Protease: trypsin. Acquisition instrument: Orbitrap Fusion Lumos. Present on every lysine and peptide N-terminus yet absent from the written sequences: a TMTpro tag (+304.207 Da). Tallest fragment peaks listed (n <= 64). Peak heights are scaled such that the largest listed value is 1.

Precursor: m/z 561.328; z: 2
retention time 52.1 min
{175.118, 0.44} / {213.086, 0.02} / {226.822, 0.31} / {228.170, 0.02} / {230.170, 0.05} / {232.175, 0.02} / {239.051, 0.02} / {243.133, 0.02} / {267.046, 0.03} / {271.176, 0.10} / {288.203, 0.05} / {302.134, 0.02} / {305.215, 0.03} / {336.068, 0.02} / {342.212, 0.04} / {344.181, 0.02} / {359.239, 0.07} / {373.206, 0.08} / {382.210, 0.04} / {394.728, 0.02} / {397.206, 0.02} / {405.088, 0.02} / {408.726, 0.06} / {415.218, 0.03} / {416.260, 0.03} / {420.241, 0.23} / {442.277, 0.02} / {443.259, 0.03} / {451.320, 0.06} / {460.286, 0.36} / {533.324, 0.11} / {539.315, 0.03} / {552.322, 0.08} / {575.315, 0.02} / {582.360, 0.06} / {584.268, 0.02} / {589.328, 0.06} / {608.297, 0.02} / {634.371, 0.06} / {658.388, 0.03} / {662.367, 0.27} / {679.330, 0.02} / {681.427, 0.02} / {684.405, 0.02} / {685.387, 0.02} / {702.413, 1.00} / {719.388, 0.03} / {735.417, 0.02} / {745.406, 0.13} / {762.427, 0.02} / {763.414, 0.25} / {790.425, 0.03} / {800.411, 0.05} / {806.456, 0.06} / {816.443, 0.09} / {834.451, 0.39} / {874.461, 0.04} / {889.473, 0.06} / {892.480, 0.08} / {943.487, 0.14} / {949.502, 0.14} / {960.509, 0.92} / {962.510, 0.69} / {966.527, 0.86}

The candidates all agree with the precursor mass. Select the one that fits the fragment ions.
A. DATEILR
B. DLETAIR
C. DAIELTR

Selected: B, DLETAIR.

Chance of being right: 0.95
Explained peaks: 702.41 is y6+, 175.12 is y1+, 834.45 is b5+, 460.29 is y4+, 662.37 is b3+, 763.41 is b4+, 420.24 is b1+, 745.41 is b4-H2O+, 533.32 is b2+, 271.18 is y2-NH3+, 816.44 is b5-H2O+, 552.32 is prec-H2O++, 359.24 is y3+, 589.33 is y5+, 806.46 is a5+, 634.37 is a3+, 288.20 is y2+, 342.21 is y3-NH3+, 415.22 is internal LETA, 305.22 is tag ion, 443.26 is y4-NH3+, 243.13 is internal LE, 344.18 is internal LET, 685.39 is y6-NH3+, 684.41 is y6-H2O+, 735.42 is a4+, 302.13 is internal ETA, 442.28 is y4-H2O+